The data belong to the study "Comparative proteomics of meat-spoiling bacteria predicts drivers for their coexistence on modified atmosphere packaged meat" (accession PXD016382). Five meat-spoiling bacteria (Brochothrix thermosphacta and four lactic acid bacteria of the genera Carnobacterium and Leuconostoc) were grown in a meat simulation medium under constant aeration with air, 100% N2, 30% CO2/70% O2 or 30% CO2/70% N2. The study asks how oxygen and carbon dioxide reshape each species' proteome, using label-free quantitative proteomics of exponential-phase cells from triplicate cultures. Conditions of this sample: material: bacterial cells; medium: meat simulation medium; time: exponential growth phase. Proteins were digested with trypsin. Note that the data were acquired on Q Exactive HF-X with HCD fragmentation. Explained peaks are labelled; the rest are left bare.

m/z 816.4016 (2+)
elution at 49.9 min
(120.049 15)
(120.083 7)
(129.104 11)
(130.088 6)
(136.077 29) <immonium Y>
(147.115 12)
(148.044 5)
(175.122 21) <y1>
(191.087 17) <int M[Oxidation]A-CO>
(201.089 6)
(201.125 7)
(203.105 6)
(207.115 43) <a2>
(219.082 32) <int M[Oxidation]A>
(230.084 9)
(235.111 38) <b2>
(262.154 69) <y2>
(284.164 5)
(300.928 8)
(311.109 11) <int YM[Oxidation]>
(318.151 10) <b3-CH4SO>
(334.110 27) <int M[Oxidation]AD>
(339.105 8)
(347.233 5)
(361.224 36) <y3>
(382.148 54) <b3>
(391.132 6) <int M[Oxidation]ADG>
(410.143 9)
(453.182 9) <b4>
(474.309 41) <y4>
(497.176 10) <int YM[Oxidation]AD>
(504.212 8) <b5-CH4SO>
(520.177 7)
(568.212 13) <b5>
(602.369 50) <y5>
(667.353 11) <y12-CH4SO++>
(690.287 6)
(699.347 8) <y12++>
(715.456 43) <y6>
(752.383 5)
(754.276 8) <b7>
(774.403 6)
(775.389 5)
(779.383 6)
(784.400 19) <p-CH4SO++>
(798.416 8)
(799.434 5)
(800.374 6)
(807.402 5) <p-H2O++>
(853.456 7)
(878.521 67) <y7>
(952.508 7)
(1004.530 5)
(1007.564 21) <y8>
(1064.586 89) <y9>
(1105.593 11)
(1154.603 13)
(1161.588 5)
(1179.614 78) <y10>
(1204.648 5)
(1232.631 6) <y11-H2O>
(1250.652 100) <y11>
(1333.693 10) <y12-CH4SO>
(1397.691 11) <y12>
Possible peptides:
* AYM[Oxidation]ADGEYLQLVSR	confident
Mods: oxidation on M3 | Elemental formula: C71H110N18O24S | Calculated mass: 1630.7661 Da | Precursor error: +13.8 ppm | Share of listed intensity explained: 81%